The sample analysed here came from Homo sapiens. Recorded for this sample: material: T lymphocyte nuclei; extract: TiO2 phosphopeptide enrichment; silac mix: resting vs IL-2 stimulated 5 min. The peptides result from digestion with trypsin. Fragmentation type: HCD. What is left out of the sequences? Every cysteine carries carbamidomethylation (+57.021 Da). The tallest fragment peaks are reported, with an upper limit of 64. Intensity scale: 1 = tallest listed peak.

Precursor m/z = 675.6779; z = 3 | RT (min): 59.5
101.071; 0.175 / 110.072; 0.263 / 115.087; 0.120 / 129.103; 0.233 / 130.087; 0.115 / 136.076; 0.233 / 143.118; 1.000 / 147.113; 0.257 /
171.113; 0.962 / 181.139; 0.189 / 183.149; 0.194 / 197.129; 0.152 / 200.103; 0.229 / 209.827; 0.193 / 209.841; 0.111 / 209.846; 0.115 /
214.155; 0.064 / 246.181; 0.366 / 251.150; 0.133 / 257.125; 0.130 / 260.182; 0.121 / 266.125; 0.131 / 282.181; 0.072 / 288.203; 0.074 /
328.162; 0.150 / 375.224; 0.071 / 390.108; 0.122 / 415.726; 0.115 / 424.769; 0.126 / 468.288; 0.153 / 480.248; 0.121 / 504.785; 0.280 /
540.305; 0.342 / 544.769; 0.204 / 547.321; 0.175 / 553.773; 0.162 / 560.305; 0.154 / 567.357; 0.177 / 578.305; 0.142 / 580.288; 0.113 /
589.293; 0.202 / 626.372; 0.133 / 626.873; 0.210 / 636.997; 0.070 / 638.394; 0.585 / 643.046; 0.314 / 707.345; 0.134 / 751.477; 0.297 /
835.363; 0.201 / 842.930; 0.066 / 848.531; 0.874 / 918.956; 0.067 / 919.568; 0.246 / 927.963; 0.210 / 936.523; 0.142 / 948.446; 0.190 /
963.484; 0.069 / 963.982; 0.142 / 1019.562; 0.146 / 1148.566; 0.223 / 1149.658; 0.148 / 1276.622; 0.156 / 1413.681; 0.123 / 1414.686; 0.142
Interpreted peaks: 101.071 -> Q immonium | 110.072 -> H immonium | 129.103 -> y1-H2O | 130.087 -> y1-NH3 | 143.118 -> a2 | 147.113 -> y1 | 171.113 -> b2 | 200.103 -> internal-AAG | 214.155 -> a3 | 246.181 -> y2 | 257.125 -> internal-GAQ | 328.162 -> internal-AGAQ | 375.224 -> y3 | 390.108 -> internal-CDN | 560.305 -> y5 | 707.345 -> y12^2 | 835.363 -> y7 | 918.956 -> y17-NH3^2 | 948.446 -> y8 | 1148.566 -> y10 | 1276.622 -> y11 | 1413.681 -> y12 | 1414.686 -> y12 M+1
Peptide call: VAAGAQIHQSLLCDNAEVK at M+1 (65%); VAAGAQ[Deamidated]IHQSLLCDNAEVK (25%)
The 1 Da shift has two readings: isotope or deamidation.
From protein: Translation initiation factor eIF2B subunit epsilon (EIF2B5, Q13144)
Precursor neutral mass: 2024.012 Da (M+1 peak)